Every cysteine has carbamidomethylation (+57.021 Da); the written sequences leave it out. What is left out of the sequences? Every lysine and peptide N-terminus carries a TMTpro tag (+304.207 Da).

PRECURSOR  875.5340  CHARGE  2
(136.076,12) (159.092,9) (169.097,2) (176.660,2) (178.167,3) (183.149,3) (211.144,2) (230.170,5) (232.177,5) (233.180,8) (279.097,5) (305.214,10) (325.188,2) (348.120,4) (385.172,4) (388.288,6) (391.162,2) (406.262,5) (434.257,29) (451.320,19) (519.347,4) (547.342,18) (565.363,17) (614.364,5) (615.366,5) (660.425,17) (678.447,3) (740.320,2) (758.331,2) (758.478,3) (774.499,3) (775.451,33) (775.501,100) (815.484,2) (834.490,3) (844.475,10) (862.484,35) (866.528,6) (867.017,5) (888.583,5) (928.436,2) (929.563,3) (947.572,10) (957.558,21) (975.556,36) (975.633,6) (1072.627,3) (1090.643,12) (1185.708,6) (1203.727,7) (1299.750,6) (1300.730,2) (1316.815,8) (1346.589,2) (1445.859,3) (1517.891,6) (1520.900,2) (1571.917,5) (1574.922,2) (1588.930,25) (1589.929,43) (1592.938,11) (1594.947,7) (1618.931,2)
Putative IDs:
  ELLDSLPLNK (confidence 99%)
Mods: only the fixed ones
Formula: C67[13C]14H138N14[15N]4O23
Monoisotopic mass: 1749.0533 Da
Matched intensity: 61%
Backbone bonds with an ion: 9 of 9
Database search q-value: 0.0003
Source protein: Cell division cycle protein 16 homolog (Cdc16, Q8R349)
Location: 183-192
Taxon: Mus musculus
Order not fixed by the main ion series: none
Labelled peaks: y1 (451.320), y2 (565.363), y3 (678.447), y4 (775.501), y5 (888.583), y7 (1090.643), y8 (1203.727), y9 (1316.815), b1 (434.257), b2 (547.342), b3 (660.425), b4 (775.451), b5 (862.484), b7 (1072.627), b8 (1185.708), b9 (1299.750), y4-NH3 (758.478), b5-H2O (844.475), b6-H2O (957.558), a1 (406.262), a2 (519.347), a5 (834.490), precursor-H2O++ (866.528), precursor-NH3++ (867.017), internal LP-CO (183.149), internal LP (211.144), internal PLN (325.188), cleaved tag (305.214)

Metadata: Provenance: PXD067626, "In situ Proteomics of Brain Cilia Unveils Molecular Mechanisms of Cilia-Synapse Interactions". Derived from Mus musculus. Enzymatic digestion was performed using trypsin. The experiment used HCD for fragmentation.